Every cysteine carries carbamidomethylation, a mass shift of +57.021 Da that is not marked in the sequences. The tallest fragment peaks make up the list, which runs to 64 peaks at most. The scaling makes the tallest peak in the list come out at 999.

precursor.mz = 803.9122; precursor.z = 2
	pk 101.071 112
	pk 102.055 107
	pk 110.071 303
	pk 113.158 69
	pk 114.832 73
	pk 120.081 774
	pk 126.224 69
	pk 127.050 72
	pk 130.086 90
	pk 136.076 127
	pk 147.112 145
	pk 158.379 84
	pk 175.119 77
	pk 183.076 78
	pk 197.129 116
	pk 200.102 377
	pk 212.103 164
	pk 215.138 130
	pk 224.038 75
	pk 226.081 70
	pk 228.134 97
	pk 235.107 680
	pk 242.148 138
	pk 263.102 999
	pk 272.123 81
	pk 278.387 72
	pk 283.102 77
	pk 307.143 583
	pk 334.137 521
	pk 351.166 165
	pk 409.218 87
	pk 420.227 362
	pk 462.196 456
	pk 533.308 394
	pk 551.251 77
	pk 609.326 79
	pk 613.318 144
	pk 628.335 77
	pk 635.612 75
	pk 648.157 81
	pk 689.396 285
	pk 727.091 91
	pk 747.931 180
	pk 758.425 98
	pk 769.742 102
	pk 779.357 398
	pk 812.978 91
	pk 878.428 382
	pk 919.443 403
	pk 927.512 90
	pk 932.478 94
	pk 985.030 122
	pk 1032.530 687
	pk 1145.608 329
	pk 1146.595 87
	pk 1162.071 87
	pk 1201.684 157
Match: DFAQILDDGVLLCK [confident, 99%]
Formula: C71H115N17O23S | Precursor error: +1.6 ppm | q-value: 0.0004 | Protein match: Uncharacterized protein (gxcA, Q54YZ6) | Protein's organism: Dictyostelium discoideum | Neutral mass: 1605.810 Da | Order not fixed by the main ion series: D1-F2, G9-V10
Explained peaks:
mz,ion
101.071,imm. Q
120.081,imm. F
130.086,y1-NH3
147.112,y1
200.102,internal AQ
235.107,a2
242.148,internal QI
263.102,b2
272.123,internal DGV
307.143,y2
334.137,b3
420.227,y3
462.196,b4
533.308,y4
628.335,y11-H2O++
689.396,y6
919.443,y8
1032.530,y9
1145.608,y10

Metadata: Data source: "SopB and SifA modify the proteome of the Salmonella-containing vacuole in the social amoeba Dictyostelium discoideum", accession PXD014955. The study covers Dictyostelium discoideum and Salmonella enterica subsp. enterica serovar Typhimurium str. 14028S. Conditions of this sample: fraction: gel slice 3. Proteins were proteolysed with trypsin. Run on Q Exactive, fragmented with HCD.